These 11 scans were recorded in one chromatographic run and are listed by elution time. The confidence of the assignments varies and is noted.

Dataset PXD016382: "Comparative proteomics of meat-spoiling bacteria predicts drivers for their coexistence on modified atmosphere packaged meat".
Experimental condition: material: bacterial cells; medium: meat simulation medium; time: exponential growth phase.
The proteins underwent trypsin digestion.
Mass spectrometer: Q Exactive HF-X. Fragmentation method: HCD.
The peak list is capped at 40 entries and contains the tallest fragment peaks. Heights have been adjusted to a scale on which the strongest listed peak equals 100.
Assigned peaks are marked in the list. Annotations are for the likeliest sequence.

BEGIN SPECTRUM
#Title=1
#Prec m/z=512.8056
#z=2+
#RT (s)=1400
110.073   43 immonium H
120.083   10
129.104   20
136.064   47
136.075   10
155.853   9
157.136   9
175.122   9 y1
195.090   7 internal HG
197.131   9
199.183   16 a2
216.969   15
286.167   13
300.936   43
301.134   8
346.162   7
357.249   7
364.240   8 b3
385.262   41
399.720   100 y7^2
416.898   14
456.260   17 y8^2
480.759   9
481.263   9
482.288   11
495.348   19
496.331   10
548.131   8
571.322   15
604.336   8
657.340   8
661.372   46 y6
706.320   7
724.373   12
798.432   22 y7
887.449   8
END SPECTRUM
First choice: IIHGQTVTR
Estimated probability: 90%
Alternatives: none
Share of listed intensity explained: 41%
Cleavages seen: 4 of 8

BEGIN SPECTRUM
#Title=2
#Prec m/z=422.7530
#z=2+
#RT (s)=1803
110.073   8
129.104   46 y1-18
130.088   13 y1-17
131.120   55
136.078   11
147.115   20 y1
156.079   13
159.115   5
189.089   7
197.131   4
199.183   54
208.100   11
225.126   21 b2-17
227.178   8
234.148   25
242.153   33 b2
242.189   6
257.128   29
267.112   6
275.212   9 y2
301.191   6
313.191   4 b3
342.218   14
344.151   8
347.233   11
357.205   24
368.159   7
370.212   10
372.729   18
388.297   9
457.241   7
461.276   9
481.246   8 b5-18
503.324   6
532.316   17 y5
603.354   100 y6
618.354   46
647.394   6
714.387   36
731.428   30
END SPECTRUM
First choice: QLADAAKK
Estimated probability: 50%
Alternatives: LQNDVKK, 15%
Another sequence also explains some of the peaks.

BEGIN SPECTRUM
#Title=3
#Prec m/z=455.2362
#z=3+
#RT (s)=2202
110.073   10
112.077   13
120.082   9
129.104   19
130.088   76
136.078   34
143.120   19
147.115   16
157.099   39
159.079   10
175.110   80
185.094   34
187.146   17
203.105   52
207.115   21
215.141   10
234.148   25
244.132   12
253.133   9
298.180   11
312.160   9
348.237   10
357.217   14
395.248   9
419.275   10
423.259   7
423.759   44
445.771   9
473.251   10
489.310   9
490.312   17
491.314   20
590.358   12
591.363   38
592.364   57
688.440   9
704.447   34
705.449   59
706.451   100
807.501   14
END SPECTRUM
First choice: unidentified

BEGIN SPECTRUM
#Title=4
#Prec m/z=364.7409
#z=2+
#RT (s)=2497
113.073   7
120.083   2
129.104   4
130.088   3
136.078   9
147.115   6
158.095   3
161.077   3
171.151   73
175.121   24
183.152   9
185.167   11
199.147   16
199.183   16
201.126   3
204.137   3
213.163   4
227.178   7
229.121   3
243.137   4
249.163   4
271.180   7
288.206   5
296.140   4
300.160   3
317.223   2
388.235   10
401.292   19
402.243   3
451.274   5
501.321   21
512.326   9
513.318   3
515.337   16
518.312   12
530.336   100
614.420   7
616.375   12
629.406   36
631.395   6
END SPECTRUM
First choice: no reliable match

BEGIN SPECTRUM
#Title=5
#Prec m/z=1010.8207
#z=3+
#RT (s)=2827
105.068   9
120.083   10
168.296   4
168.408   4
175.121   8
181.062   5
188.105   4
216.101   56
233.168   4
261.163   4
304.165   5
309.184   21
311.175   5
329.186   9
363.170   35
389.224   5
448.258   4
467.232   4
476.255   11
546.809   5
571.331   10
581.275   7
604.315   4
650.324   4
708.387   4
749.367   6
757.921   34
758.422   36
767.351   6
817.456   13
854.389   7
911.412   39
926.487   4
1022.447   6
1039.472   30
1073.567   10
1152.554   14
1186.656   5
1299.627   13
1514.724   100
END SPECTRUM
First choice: unknown

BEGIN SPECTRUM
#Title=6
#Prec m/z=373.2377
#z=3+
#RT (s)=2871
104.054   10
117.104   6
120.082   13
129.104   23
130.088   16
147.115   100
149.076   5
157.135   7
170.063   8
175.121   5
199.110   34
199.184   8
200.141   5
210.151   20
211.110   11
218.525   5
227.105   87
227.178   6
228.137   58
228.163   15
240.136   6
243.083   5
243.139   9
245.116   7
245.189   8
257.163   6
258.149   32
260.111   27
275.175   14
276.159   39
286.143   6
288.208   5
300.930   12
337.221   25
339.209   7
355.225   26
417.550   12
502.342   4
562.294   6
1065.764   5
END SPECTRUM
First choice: no peptide assigned

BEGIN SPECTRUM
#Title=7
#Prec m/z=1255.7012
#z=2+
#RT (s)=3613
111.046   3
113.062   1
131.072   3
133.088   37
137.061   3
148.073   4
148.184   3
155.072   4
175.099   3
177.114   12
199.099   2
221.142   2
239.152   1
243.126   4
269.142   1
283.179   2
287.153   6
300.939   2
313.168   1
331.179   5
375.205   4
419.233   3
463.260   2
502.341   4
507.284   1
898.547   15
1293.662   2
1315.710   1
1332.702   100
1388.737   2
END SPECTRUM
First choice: no peptide assigned

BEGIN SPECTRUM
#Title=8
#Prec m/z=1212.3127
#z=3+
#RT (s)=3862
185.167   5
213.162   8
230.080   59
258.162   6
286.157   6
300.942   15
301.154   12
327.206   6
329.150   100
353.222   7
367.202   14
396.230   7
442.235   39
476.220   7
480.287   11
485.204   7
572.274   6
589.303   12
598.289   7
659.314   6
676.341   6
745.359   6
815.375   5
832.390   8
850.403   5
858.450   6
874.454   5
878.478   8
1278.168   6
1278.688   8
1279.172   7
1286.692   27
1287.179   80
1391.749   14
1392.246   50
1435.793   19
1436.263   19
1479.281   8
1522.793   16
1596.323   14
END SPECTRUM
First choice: no peptide assigned

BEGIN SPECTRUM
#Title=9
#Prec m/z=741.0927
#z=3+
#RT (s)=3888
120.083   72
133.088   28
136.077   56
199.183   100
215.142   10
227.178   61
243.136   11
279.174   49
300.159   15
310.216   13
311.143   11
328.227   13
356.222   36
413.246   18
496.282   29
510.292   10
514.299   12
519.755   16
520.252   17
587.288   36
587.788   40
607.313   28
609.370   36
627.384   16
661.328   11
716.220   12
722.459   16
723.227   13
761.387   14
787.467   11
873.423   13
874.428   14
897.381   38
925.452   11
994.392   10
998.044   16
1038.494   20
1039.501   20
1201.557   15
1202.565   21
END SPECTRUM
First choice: no peptide assigned

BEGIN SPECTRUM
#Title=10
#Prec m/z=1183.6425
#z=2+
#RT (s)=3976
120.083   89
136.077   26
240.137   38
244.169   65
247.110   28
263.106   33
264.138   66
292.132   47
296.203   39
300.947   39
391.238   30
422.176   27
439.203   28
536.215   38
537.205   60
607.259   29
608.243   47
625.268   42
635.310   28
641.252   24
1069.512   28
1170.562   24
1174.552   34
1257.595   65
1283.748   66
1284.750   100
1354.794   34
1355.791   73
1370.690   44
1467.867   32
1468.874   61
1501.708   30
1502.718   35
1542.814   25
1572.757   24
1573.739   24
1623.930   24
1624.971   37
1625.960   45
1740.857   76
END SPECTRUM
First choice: no peptide assigned

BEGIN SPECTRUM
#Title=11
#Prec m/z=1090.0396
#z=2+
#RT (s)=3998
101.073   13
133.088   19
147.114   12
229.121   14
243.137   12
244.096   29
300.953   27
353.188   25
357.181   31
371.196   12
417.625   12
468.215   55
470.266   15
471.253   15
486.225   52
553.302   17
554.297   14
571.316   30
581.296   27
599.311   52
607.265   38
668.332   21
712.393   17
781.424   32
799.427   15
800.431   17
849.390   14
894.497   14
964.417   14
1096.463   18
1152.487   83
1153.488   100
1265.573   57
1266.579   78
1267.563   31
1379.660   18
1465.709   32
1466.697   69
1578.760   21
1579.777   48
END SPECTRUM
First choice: no reliable match